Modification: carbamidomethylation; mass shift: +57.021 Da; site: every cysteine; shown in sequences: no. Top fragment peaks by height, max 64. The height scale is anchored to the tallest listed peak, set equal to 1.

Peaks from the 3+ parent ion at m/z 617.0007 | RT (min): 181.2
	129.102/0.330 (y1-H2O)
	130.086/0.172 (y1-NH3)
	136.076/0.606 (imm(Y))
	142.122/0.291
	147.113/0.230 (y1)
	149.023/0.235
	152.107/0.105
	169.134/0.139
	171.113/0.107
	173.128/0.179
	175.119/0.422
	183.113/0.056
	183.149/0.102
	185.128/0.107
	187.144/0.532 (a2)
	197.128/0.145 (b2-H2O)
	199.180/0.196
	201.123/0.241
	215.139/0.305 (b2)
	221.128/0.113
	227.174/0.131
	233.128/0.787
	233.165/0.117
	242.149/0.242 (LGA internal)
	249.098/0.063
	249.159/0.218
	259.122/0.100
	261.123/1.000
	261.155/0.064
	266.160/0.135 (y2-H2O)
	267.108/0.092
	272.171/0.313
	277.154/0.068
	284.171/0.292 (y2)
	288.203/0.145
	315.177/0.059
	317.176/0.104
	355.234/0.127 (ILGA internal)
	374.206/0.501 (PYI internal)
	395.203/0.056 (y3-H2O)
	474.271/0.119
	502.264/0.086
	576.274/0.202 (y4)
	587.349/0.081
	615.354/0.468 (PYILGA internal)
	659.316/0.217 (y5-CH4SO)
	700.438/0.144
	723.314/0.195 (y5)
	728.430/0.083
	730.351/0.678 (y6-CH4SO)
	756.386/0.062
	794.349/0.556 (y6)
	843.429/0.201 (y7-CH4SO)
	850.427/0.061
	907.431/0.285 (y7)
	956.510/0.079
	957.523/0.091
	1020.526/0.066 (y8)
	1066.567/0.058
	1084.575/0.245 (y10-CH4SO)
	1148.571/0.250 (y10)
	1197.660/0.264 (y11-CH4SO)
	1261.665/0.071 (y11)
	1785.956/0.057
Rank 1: LTPYILGALIAM[Oxidation]YEHK (99%)
Molecular formula: C87H137N19O23S; Theoretical neutral mass: 1847.9855 Da; Error: -2.8 ppm; Explained intensity: 53%; Organism: Schistosoma mansoni; Order taken from the database: L1-T2, P3-I5, G7-A8, Y13-E14

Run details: Organism of origin: Schistosoma mansoni. Experimental condition: material: male posterior third (back end); time: adult, 45 days after mouse infection; sex: male. The proteins underwent trypsin digestion.